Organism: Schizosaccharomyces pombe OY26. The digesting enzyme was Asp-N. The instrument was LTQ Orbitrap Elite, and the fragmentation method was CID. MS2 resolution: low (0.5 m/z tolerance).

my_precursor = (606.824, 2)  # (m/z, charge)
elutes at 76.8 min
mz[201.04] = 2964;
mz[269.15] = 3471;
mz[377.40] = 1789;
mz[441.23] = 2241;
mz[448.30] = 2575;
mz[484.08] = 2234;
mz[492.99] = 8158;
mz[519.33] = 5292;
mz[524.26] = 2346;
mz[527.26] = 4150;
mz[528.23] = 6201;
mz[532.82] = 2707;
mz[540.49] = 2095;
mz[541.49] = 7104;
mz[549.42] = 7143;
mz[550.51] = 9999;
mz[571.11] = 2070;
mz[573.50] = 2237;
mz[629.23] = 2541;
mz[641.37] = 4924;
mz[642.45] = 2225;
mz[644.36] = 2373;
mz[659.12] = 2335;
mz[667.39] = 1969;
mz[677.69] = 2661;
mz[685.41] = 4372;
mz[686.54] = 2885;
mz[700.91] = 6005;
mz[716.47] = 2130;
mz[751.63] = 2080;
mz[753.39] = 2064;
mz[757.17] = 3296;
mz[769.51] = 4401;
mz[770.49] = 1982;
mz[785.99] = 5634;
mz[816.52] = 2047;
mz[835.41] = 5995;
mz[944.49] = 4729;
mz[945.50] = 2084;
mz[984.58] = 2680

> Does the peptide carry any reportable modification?
The answer is no.

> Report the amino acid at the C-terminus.
Leucine or isoleucine, written L/I.

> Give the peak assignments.
201.04 → a2
269.15 → y2
492.99 → y8++
528.23 → y4
540.49 → y9-H2O++
541.49 → b9++
549.42 → y9++
641.37 → y5
642.45 → y5 isotope
667.39 → b6-H2O
685.41 → b6
769.51 → y6
770.49 → y6 isotope
816.52 → b7
944.49 → b8
945.50 → b8 isotope
984.58 → y8

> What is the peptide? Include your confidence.
DLSQKIMQHL [0.99]

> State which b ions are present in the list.
b6, b7, b8 and b9.